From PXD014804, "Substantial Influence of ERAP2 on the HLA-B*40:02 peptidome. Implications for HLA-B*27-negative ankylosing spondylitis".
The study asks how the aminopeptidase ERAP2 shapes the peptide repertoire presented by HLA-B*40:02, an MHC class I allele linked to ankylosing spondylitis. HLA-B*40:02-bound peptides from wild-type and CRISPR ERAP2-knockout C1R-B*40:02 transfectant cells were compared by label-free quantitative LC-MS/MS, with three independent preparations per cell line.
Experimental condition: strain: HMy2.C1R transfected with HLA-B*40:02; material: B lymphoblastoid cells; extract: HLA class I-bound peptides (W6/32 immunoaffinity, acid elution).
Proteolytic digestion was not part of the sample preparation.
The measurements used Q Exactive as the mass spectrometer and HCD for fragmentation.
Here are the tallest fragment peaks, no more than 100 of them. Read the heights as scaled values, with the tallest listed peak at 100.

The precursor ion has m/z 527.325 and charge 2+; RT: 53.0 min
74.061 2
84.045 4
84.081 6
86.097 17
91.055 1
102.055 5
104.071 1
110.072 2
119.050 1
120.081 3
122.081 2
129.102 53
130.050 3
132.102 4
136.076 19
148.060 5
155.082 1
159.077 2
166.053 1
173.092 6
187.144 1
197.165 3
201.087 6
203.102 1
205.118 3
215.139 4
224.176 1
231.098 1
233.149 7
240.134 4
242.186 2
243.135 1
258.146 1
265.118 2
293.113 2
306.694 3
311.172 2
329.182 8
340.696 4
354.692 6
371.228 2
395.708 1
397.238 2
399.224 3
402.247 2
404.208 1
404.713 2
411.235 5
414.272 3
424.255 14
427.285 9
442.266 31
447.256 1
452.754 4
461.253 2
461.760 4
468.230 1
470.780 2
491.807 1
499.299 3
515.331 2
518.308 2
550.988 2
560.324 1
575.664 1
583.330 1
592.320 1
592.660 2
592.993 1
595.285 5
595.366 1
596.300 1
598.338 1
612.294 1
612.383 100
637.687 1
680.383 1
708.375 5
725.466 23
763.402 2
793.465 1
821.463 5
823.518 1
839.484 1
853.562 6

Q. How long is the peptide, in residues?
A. It has 9 residues.

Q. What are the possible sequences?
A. AEKLPINRL (99%)

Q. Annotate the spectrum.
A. y1 (132.102), y3 (402.247), y4 (515.331), y5 (612.383), y5²⁺ (306.694), y6 (725.466), y7 (853.562), y7²⁺ (427.285), y8²⁺ (491.807), b2 (201.087), b3 (329.182), b4 (442.266), b3-H2O (311.172), b4-H2O (424.255), a2 (173.092), a4 (414.272), internal EK-H2O (240.134), internal KL (242.186), internal EK (258.146), internal EKL (371.228), imm(E-H2O) (84.045), imm(K-NH3) (84.081), imm(L/I) (86.097), imm(E) (102.055)

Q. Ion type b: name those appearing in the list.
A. b2, b3 and b4.